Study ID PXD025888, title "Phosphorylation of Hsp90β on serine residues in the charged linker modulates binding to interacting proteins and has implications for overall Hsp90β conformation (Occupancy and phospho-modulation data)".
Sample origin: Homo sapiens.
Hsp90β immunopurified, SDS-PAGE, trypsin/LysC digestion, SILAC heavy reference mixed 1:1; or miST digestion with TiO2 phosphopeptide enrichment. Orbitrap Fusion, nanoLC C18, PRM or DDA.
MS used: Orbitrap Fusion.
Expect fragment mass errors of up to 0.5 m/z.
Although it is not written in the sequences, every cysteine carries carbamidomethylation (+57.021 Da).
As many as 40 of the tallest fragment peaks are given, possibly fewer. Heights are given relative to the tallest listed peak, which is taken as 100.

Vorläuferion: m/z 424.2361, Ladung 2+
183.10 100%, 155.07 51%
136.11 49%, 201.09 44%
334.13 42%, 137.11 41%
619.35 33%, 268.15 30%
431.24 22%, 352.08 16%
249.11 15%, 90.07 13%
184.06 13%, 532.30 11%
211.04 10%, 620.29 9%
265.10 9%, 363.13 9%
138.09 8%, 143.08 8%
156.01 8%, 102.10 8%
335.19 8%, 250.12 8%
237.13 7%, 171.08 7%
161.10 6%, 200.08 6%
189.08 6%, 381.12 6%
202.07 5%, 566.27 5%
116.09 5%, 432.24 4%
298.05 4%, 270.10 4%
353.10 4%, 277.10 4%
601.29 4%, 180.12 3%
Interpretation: EVSTYIK[Label:13C(6)15N(2)], 0.99
Chemical formula: C32[13C]6H62N6[15N]2O13 | Precursor error: -0.2 ppm | Neutral mass: 846.458 Da | Residues whose order the peaks leave open: E1-V2
Peak identities:
  102.10 a1
  136.11 imm Y
  155.07 y1
  201.09 a2
  211.04 b2-H2O
  268.15 y2
  298.05 b3-H2O
  431.24 y3
  432.24 y3 isotope
  532.30 y4
  601.29 y5-H2O
  619.35 y5
  620.29 y5 isotope